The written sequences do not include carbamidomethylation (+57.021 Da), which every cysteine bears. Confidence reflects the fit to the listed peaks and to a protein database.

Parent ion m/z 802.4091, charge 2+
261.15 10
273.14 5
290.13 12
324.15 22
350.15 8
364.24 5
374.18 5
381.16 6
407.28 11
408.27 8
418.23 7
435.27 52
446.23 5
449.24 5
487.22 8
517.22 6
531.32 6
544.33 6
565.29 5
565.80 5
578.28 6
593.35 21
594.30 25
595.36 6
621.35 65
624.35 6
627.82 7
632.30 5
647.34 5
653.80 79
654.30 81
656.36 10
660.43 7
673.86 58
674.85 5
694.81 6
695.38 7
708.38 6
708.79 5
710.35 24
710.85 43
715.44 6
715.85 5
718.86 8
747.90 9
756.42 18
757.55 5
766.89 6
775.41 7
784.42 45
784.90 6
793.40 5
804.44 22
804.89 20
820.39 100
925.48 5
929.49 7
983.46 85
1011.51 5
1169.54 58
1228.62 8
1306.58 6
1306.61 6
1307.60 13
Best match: AIIHWYPEFGTNR - near certain
Error: +5.8 ppm
Backbone bonds with an ion: 7 of 12
Precursor neutral mass: 1602.804 Da
Order taken from the database: P7-E8, F9-R13
Fragment matches:
- y5+, 594.30
- y7+, 820.39
- y8+, 983.46
- y9+, 1169.54
- y10+, 1306.61
- y10++, 653.80
- y11++, 710.35
- y12++, 766.89
- b4+, 435.27
- b5+, 621.35
- b6+, 784.42
- a4+, 407.28
- a5+, 593.35
- a6+, 756.42
- p-H2O++, 793.40
- int HW, 324.15
- int WY, 350.15
- int IIH, 364.24
- int PEF, 374.18
- y10++ iso1, 654.30

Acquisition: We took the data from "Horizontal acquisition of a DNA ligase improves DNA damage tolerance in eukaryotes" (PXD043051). Taxon: Adineta vaga. Conditions of this sample: material: whole animal soluble protein extract. Protease: trypsin. Spectra from timsTOF Pro.